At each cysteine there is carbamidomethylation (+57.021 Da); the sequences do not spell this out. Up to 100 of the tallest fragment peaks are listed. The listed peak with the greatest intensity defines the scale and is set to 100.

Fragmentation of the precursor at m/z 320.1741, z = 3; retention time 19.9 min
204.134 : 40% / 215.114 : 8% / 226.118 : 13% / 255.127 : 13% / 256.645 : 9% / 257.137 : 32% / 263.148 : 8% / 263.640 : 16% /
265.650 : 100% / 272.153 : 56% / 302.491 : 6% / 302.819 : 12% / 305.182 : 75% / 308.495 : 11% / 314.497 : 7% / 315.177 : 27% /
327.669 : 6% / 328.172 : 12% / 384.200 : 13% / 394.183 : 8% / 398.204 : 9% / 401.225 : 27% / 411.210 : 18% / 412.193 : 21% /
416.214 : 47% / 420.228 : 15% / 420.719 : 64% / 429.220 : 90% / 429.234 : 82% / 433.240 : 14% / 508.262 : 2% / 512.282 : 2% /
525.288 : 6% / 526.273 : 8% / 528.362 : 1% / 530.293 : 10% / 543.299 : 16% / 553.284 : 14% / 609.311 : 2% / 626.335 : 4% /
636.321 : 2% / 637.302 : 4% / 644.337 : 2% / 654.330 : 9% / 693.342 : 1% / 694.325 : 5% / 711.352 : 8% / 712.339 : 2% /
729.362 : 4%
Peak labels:
204.134: y2
305.182: y3
433.240: y4
530.293: y5
265.650: y5^2
644.337: y6
429.234: y8^2
315.177: b3
429.220: b4
215.114: b4^2
526.273: b5
263.640: b5^2
654.330: b6
327.669: b6^2
416.214: y4-NH3
512.282: y5-H2O
256.645: y5-H2O^2
257.137: y5-NH3^2
420.228: y8-H2O^2
420.719: y8-NH3^2
411.210: b4-H2O
412.193: b4-NH3
508.262: b5-H2O
255.127: b5-NH3^2
636.321: b6-H2O
637.302: b6-NH3
401.225: a4
626.335: a6
314.497: parent-NH3^3
226.118: int PQ
328.172: int GRN
Best candidate: TGRNPQTGK - firm
Monoisotopic mass: 957.4992 Da
Precursor mass error: +1.3 ppm
Backbone bonds with an ion: 6 of 8
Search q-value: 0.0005
Precursor neutral mass: 957.500 Da
Residues whose order the peaks leave open: G2-R3, G8-K9

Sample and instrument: Digestion enzyme: trypsin. MS instrument: Orbitrap Exploris 480 | fragmentation: HCD.